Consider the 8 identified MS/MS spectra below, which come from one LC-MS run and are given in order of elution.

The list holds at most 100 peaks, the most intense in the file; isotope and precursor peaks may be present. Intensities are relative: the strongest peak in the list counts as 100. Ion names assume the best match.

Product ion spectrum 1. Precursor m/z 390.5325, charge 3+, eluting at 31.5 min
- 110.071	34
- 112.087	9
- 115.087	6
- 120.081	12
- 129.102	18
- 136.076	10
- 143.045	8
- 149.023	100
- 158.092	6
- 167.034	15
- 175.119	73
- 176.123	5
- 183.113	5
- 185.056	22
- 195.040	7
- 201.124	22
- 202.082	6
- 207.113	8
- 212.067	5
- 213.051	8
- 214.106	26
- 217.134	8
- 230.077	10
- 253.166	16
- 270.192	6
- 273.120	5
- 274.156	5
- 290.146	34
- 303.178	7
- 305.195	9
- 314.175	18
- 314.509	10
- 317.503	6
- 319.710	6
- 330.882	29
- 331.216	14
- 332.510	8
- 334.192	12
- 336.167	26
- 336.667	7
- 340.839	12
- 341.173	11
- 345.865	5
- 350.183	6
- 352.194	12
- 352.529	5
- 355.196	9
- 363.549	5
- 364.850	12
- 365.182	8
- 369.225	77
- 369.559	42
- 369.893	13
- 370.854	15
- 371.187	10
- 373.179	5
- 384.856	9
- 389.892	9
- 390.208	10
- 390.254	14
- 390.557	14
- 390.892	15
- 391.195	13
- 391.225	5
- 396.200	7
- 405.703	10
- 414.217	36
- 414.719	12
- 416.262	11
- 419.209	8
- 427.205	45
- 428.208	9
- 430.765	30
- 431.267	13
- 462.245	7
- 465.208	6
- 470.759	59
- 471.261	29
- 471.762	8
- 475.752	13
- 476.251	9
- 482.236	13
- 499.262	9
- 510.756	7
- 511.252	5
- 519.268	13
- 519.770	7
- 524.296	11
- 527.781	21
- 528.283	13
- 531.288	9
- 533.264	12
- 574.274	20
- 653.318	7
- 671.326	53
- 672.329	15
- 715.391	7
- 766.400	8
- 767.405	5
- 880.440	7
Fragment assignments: 175.12 = y1 +R; 290.15 = y2 +D; 427.21 = y3 +H; 214.11 = y3²⁺; 574.27 = y4 +F; 671.33 = y5 +P; 336.17 = y5²⁺; 414.22 = y6²⁺ +R; 470.76 = y7²⁺ +L; 314.18 = y7³⁺; 527.78 = y8²⁺ +N; 230.08 = b2 +DN; 499.26 = b4 +LR; 880.44 = b7 +PFH; 158.09 = y1-NH3; 273.12 = y2-NH3; 653.32 = y5-H2O; 405.70 = y6-NH3²⁺; 462.25 = y7-NH3²⁺; 519.27 = y8-NH3²⁺; 212.07 = b2-H2O; 213.05 = b2-NH3; 482.24 = b4-NH3; 202.08 = a2; 384.86 = p-NH3³⁺; 270.19 = internal-LR; 110.07 = imm. H; 112.09 = imm. R-NH3; 120.08 = imm. F; 176.12 = y1+i; 314.51 = y7³⁺+i; 336.67 = y5²⁺+i; 414.72 = y6²⁺+i; 428.21 = y3+i; 471.26 = y7²⁺+i; 471.76 = y7²⁺+2i; 519.77 = y8-NH3²⁺+i; 528.28 = y8²⁺+i; 672.33 = y5+i
Peptide: DNLRPFHDR (very high, 99%)

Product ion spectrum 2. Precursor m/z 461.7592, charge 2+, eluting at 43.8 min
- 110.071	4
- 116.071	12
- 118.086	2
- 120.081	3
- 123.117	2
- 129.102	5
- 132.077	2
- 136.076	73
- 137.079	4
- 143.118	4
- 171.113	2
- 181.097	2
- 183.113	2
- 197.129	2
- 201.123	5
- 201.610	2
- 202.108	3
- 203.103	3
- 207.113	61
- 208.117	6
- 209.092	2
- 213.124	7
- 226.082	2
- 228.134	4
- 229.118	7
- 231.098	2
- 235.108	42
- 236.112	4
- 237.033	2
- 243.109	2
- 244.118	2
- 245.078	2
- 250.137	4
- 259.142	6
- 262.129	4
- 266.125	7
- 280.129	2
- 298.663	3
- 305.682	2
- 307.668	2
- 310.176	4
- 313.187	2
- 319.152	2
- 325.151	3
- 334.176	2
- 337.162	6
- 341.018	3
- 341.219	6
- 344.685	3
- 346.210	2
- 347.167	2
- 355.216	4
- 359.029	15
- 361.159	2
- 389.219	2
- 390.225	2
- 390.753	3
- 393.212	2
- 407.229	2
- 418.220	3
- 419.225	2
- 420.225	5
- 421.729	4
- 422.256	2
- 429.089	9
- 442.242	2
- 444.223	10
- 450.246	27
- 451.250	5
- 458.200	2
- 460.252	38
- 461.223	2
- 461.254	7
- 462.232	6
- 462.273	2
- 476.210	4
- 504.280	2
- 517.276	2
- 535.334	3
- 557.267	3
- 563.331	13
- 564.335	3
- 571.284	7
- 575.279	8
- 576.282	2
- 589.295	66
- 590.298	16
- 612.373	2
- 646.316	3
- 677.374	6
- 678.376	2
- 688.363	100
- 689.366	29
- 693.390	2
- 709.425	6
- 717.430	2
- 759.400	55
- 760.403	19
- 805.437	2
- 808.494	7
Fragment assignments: 118.09 = y1 +V; 266.13 = b2 +HQ; 337.16 = b3 +A; 450.25 = b4 +L; 563.33 = b5 +I; 677.37 = b6 +N; 805.44 = b7 +Q; 228.13 = y2-H2O; 229.12 = y2-NH3; 319.15 = b3-H2O; 535.33 = a5; 110.07 = imm. H; 451.25 = b4+i; 564.34 = b5+i; 678.38 = b6+i
Peptide: HQALINQV (high, 90%)

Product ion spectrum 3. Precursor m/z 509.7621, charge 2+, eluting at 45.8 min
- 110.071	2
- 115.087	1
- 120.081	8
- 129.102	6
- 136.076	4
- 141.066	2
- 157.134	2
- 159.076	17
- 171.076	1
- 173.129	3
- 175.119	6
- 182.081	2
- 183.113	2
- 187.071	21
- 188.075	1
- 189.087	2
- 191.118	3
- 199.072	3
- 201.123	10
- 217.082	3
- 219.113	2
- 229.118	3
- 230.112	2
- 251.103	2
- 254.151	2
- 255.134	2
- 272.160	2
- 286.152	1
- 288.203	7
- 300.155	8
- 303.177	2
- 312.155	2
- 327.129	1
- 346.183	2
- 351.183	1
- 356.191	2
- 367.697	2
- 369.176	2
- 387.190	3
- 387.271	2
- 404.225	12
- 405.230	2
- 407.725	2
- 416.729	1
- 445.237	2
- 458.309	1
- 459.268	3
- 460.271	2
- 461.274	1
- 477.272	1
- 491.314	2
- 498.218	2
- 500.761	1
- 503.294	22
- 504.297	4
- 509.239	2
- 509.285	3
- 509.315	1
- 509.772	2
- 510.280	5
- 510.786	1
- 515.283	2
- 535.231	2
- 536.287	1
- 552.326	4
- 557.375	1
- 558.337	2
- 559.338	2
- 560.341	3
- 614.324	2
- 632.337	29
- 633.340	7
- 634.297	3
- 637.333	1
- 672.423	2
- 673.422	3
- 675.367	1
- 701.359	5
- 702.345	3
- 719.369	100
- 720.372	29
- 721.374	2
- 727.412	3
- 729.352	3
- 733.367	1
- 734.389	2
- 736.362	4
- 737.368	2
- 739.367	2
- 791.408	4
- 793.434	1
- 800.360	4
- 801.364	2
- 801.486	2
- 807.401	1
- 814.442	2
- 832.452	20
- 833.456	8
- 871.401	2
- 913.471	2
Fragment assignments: 175.12 = y1 +R; 303.18 = y2 +Q; 404.23 = y3 +T; 503.29 = y4 +V; 632.34 = y5 +E; 719.37 = y6 +S; 832.45 = y7 +L; 416.73 = y7²⁺; 187.07 = b2 +DA; 300.16 = b3 +L; 387.19 = b4 +S; 286.15 = y2-NH3; 614.32 = y5-H2O; 701.36 = y6-H2O; 702.35 = y6-NH3; 351.18 = y6-H2O²⁺; 814.44 = y7-H2O; 407.73 = y7-H2O²⁺; 369.18 = b4-H2O; 498.22 = b5-H2O; 159.08 = a2; 272.16 = a3; 500.76 = p-H2O²⁺; 173.13 = internal-LS-CO; 183.11 = internal-LS-H2O; 189.09 = internal-SE-CO; 199.07 = internal-SE-H2O; 201.12 = internal-LS; 217.08 = internal-SE; 229.12 = internal-EV; 230.11 = internal-TQ; 188.08 = b2+i; 405.23 = y3+i; 504.30 = y4+i; 633.34 = y5+i; 720.37 = y6+i; 721.37 = y6+2i; 833.46 = y7+i
Peptide: DALSEVTQR (very high, 99%)

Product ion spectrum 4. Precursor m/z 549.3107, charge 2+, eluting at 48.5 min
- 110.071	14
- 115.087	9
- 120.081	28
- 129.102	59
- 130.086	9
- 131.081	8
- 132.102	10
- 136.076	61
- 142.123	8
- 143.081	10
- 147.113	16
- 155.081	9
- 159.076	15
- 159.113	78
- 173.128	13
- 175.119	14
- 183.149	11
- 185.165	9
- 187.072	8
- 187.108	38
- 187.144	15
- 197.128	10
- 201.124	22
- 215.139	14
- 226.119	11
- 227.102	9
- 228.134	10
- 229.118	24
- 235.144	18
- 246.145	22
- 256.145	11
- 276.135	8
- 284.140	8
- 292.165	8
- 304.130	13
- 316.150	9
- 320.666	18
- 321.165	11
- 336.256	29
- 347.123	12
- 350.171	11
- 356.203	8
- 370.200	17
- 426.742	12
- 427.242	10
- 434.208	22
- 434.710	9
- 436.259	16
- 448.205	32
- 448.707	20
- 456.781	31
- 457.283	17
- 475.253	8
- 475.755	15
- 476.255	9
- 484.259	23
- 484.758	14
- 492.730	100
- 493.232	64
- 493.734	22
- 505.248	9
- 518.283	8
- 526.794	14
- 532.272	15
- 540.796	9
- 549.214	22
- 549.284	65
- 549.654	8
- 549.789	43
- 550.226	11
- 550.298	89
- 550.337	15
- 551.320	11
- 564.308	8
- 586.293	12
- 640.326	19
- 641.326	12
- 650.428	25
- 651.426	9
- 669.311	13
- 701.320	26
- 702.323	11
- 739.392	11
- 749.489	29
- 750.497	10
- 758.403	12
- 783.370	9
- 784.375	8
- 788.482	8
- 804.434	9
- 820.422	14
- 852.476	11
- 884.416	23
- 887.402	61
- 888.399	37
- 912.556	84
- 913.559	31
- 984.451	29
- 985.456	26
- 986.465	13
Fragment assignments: 132.10 = y1 +I; 246.15 = y2 +N; 276.14 = b2 +KM[+15.9949]; 640.33 = b5 +LNH; 320.67 = b5²⁺; 739.39 = b6 +V; 370.20 = b6²⁺; 852.48 = b7 +L; 426.74 = b7²⁺; 228.13 = y2-H2O; 229.12 = y2-NH3; 788.48 = b7-CH4SO; 475.25 = b8-NH3²⁺; 540.80 = p-NH3²⁺; 110.07 = imm. H; 321.17 = b5²⁺+i; 427.24 = b7²⁺+i; 641.33 = b5+i
Peptide: KM[+15.9949]LNHVLNI (high, 85%) or GVM[+15.9949]AHKVLNL (very low, 5%)
The fragments do not clearly separate these candidates.
Probably co-isolated: SVYVYKVLK (2+, m/z 549.83): 147.11 = y1; 187.11 = b2; 350.17 = b3; 650.43 = y5; 749.49 = y6; 912.56 = y7

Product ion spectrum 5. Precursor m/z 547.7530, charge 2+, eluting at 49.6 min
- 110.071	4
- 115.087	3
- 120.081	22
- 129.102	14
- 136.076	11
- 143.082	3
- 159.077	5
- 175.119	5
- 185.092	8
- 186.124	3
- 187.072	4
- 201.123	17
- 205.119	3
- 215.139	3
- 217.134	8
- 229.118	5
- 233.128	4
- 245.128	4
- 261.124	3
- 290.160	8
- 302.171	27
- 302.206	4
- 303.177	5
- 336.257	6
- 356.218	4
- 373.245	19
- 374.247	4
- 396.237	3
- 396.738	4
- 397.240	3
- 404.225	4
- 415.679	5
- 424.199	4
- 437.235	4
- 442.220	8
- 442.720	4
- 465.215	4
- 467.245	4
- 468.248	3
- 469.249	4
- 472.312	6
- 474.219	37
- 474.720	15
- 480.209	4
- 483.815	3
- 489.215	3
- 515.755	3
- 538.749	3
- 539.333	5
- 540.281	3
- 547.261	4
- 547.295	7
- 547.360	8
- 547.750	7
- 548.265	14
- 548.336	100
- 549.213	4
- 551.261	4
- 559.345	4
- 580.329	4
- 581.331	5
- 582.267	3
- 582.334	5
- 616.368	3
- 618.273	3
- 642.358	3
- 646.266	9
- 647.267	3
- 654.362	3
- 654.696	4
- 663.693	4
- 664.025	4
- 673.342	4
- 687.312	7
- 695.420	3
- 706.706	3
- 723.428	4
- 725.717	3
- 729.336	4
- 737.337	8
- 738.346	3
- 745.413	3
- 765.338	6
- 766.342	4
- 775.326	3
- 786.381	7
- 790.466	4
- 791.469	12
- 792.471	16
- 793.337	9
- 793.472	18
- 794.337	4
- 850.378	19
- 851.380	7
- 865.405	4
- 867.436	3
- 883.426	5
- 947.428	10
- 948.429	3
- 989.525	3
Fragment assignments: 205.12 = y2 +SV; 302.17 = y3 +P; 540.28 = y5 +TH; 687.31 = y6 +M[+15.9949]; 850.38 = y7 +Y; 947.43 = y8 +P; 474.22 = y8²⁺; 245.13 = b2 +FP; 793.34 = b6; 489.22 = b8²⁺ +PS; 786.38 = y7-CH4SO; 883.43 = y8-CH4SO; 442.22 = y8-CH4SO²⁺; 465.22 = y8-H2O²⁺; 729.34 = b6-CH4SO; 775.33 = b6-H2O; 480.21 = b8-H2O²⁺; 217.13 = a2; 765.34 = a6; 515.76 = p-CH4SO²⁺; 538.75 = p-H2O²⁺; 547.75 = p²⁺; 549.21 = internal-YM[+15.9949]TH; 646.27 = internal-PYM[+15.9949]TH; 110.07 = imm. H; 120.08 = imm. F; 136.08 = imm. Y; 303.18 = y3+i; 442.72 = y8-CH4SO²⁺+i; 474.72 = y8²⁺+i; 647.27 = internal-PYM[+15.9949]TH+i; 766.34 = a6+i; 794.34 = b6+i; 851.38 = y7+i; 948.43 = y8+i
Peptide: FPYM[+15.9949]THPSV (very high, 99%)

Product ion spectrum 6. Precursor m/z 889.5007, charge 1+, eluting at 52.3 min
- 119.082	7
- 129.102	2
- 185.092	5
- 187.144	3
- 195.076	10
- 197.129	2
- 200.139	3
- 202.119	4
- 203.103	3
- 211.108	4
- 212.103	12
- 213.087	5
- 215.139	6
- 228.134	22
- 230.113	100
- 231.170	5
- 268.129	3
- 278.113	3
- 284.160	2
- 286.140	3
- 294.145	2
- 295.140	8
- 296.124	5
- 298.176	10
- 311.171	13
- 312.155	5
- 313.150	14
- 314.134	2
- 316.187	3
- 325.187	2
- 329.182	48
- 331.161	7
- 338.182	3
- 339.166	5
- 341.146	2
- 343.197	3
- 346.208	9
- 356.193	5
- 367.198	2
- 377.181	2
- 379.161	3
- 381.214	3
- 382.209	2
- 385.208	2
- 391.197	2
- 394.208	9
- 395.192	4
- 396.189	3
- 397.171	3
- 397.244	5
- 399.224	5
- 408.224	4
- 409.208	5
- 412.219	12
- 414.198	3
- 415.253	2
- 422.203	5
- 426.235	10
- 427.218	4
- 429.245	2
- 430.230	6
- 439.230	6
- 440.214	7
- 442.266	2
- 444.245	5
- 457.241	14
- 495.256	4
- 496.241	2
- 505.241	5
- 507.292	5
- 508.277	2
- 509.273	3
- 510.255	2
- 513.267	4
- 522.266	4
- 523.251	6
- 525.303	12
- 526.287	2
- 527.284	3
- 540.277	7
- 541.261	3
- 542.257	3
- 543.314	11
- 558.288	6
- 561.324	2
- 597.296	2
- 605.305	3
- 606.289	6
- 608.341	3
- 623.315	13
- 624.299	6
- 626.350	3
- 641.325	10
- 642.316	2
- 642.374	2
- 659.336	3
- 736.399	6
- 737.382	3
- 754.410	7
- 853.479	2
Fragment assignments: 231.17 = y2 +LV; 561.32 = y5 +QTT; 230.11 = b2 +TQ; 329.18 = b3 +V; 457.24 = b4 +Q; 558.29 = b5 +T; 659.34 = b6 +T; 415.25 = y4-H2O; 543.31 = y5-H2O; 439.23 = b4-H2O; 440.21 = b4-NH3; 540.28 = b5-H2O; 541.26 = b5-NH3; 641.33 = b6-H2O; 754.41 = b7-H2O; 202.12 = a2; 429.25 = a4; 298.18 = internal-TTL-H2O; 313.15 = internal-QTT-H2O; 316.19 = internal-TTL; 331.16 = internal-QTT; 356.19 = internal-QVQ; 430.23 = internal-VQTT; 444.25 = internal-QTTL
Peptide: TQVQTTLV (very high, 99%)

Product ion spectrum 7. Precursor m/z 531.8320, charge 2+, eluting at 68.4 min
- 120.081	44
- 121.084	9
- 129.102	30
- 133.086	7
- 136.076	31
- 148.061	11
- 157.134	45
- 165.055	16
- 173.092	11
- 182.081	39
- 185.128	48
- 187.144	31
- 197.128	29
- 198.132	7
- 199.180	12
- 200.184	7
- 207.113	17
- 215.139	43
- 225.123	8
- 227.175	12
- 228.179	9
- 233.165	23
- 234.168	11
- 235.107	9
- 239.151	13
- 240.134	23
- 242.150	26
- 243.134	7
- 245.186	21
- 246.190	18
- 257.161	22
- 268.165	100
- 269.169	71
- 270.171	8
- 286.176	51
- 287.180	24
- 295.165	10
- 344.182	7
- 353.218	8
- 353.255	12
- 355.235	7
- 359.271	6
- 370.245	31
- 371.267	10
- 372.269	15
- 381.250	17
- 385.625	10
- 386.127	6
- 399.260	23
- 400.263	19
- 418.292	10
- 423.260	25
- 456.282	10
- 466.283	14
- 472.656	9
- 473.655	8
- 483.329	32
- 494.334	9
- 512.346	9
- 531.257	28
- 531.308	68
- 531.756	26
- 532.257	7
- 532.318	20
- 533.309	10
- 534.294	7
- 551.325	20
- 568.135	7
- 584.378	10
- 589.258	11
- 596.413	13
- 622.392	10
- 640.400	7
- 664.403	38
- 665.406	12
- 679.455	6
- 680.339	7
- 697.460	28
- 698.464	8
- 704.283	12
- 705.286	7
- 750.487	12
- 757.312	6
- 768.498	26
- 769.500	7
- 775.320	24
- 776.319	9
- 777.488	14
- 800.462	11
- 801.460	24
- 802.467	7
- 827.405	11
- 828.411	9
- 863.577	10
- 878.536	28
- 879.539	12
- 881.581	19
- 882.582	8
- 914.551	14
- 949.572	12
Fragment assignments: 182.08 = y1 +Y; 295.17 = y2 +I; 423.26 = y3 +K; 664.40 = y5 +IQ; 777.49 = y6 +L; 878.54 = y7 +T; 949.57 = y8 +A; 185.13 = b2 +LA; 286.18 = b3 +T; 399.26 = b4 +L; 512.35 = b5 +I; 640.40 = b6 +Q; 768.50 = b7 +K; 881.58 = b8 +I; 533.31 = y4-H2O; 534.29 = y4-NH3; 466.28 = y8-H2O²⁺; 268.17 = b3-H2O; 381.25 = b4-H2O; 494.33 = b5-H2O; 622.39 = b6-H2O; 750.49 = b7-H2O; 863.58 = b8-H2O; 157.13 = a2; 371.27 = a4; 173.09 = internal-AT; 187.14 = internal-TL-CO; 197.13 = internal-TL-H2O; 199.18 = internal-LI-CO; 215.14 = internal-TL; 227.18 = internal-LI; 242.15 = internal-IQ; 257.16 = internal-QK; 355.24 = internal-LIQ; 370.25 = internal-IQK; 456.28 = internal-TLIQ; 483.33 = internal-LIQK; 136.08 = imm. Y; 198.13 = internal-TL-H2O+i; 665.41 = y5+i; 769.50 = b7+i; 879.54 = y7+i; 882.58 = b8+i
Peptide: LATLIQKIY (very high, 99%)

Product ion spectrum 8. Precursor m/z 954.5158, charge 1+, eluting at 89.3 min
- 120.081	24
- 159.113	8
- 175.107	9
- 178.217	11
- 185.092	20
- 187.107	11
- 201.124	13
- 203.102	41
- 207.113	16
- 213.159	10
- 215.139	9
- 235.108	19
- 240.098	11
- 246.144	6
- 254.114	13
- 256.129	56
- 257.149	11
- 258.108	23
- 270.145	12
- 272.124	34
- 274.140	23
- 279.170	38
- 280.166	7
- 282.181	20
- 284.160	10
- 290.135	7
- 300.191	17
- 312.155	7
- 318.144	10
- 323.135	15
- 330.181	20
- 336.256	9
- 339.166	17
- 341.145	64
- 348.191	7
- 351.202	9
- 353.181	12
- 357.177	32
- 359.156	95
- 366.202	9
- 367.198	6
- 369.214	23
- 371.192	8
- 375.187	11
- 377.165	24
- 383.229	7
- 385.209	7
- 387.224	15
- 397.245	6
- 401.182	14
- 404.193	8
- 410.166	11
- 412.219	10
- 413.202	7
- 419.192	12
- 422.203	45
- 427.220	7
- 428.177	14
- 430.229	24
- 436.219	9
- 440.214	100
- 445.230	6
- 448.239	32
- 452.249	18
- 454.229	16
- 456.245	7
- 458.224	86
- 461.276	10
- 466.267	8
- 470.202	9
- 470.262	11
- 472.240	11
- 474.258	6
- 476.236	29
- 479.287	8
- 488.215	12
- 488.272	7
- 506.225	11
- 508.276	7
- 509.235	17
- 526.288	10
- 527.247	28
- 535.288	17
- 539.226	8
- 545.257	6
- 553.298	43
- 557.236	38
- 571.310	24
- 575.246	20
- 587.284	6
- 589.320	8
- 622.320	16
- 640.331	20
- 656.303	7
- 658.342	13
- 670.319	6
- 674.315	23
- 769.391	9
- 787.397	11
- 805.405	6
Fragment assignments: 279.17 = y2 +FI; 366.20 = y3 +S; 479.29 = y4 +L; 203.10 = b2 +TT; 290.14 = b3 +S; 377.17 = b4 +S; 476.24 = b5 +V; 589.32 = b6 +L; 348.19 = y3-H2O; 461.28 = y4-H2O; 359.16 = b4-H2O; 458.22 = b5-H2O; 571.31 = b6-H2O; 658.34 = b7-H2O; 805.41 = b8-H2O; 175.11 = a2; 448.24 = a5; 256.13 = internal-SSV-H2O; 274.14 = internal-SSV; 282.18 = internal-SVL-H2O; 300.19 = internal-SVL; 375.19 = internal-TSSV; 387.22 = internal-SSVL; 120.08 = imm. F
Peptide: TTSSVLSFI (very high, 99%)

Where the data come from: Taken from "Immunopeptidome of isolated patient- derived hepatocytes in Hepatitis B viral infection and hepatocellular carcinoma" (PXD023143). The sample was sourced from Homo sapiens. The sample: extract: HLA-I bound peptides (immunoprecipitation). Take into account that no protease digestion was applied to these peptides. Acquisition details: instrument Orbitrap Fusion Lumos, fragmentation HCD.